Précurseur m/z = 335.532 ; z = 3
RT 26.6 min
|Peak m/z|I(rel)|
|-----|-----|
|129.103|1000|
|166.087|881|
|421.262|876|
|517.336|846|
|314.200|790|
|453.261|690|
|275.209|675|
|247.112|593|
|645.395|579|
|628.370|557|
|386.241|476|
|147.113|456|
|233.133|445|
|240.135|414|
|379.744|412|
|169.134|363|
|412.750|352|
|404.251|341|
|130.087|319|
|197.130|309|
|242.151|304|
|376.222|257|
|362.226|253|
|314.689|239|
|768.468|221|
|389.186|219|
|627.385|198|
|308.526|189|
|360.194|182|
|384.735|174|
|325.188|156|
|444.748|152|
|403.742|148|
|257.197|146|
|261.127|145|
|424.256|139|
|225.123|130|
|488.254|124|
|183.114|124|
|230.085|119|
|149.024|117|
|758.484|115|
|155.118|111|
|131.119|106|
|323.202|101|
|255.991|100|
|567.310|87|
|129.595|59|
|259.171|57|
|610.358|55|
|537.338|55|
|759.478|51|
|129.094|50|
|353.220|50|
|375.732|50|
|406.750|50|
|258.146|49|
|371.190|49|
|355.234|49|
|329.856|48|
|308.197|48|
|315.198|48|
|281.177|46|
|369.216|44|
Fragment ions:
147.11 y1
275.21 y2
404.25 y3
517.34 y4
259.17 y4++
645.40 y5
323.20 y5++
758.48 y6
379.74 y6++
453.26 y7++
247.11 b2
360.19 b3
488.25 b4
129.10 y1-H2O
130.09 y1-NH3
257.20 y2-H2O
129.60 y2-NH3++
386.24 y3-H2O
627.39 y5-H2O
628.37 y5-NH3
314.20 y5-H2O++
314.69 y5-NH3++
421.26 y7-CH4SO++
444.75 y7-NH3++
183.11 b2-CH4SO
424.26 b4-CH4SO
537.34 b5-CH4SO
329.86 prec-NH3+++
233.13 internal M[+15.9949]L-CO
240.14 internal EK-H2O
242.15 internal LQ
258.15 internal EK
261.13 internal M[+15.9949]L
355.23 internal LQL
389.19 internal M[+15.9949]LQ
Call: VM[+15.9949]LQLEKK, probability 0.99
Molecular formula: C44H81N11O13S | Backbone bonds with an ion: 7 of 7 | Source protein: Inositol polyphosphate-5-phosphatase A (INPP5A, Q14642) | Taxon: Homo sapiens | Precursor neutral mass: 1003.574 Da

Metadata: The sample originates from Homo sapiens. Protease used: trypsin. Fragmentation used: HCD.